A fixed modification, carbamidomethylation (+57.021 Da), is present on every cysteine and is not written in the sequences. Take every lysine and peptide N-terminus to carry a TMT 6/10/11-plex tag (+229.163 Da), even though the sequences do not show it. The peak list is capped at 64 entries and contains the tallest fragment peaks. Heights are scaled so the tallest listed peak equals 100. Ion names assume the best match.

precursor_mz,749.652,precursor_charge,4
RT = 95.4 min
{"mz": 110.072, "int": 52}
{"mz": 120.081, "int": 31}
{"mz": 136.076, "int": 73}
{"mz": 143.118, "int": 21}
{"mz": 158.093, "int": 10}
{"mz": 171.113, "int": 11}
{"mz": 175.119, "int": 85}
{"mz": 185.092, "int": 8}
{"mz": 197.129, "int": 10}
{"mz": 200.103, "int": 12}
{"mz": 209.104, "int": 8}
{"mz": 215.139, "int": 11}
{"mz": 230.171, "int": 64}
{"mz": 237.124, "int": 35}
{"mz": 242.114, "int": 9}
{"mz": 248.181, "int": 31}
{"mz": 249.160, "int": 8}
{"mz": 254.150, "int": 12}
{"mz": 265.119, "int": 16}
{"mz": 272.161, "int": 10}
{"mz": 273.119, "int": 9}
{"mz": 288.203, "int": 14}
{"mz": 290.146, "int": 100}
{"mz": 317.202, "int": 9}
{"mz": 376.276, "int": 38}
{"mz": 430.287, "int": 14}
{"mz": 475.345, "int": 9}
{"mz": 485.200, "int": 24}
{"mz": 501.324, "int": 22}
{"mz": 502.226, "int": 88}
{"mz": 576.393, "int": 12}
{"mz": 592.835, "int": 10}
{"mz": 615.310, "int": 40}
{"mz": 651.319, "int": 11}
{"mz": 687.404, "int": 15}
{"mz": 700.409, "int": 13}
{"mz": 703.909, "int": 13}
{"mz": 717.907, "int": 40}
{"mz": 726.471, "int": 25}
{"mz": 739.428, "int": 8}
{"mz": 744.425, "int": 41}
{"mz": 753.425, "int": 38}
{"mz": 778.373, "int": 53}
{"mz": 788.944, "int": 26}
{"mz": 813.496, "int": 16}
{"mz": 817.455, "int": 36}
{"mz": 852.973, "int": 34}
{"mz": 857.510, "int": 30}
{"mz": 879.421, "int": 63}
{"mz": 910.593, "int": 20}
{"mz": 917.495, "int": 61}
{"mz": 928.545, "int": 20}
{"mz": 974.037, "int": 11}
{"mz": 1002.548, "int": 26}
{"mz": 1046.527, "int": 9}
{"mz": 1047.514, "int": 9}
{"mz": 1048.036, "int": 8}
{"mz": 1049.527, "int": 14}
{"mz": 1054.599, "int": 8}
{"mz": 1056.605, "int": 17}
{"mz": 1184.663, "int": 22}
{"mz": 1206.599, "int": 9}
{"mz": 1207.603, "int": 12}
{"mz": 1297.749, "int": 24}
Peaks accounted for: 175.12 [y1], 290.15 [y2], 502.23 [y4], 615.31 [y5], 778.37 [y6], 879.42 [y7], 1049.53 [y9], 317.20 [b1], 430.29 [b2], 501.32 [b3], 687.40 [b4], 744.43 [b5], 857.51 [b6], 928.55 [b7], 1056.61 [b8], 1184.66 [b9], 1297.75 [b10], 717.91 [b11^2], 753.43 [b12^2], 788.94 [b13^2], 817.46 [b14^2], 852.97 [b15^2], 917.50 [b16^2], 974.04 [b17^2], 1002.55 [b18^2], 158.09 [y1-NH3], 273.12 [y2-NH3], 485.20 [y4-NH3], 143.12 [internal GI-CO], 171.11 [internal GI], 197.13 [internal IT-H2O], 200.10 [internal AQ], 209.10 [internal HA], 215.14 [internal IT], 237.12 [internal TY-CO], 254.15 [internal GIT-H2O], 265.12 [internal TY], 272.16 [internal GIT], 110.07 [H immonium], 136.08 [Y immonium], 230.17 [tag ion]
Suggested sequence: SIAWGIAQQLHAAGAELGITYLPDDR
Probability correct: 0.99
Matched intensity: 80%
Bond coverage: 24 of 25
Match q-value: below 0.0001
Observed mass: 2994.579 Da

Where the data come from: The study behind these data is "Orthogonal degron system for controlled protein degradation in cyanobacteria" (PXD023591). In terms of species, the sample is from Synechococcus elongatus PCC 7942 = FACHB-805. Recorded for this sample: strain: PCC 7942; method: TMT labelling, nanoLC-MS/MS Q Exactive HF-X, HCD DDA; mixed conditions: uninduced, 2 h induced, 4 h induced degron system (3 replicates each). The protein sample was treated with trypsin for digestion.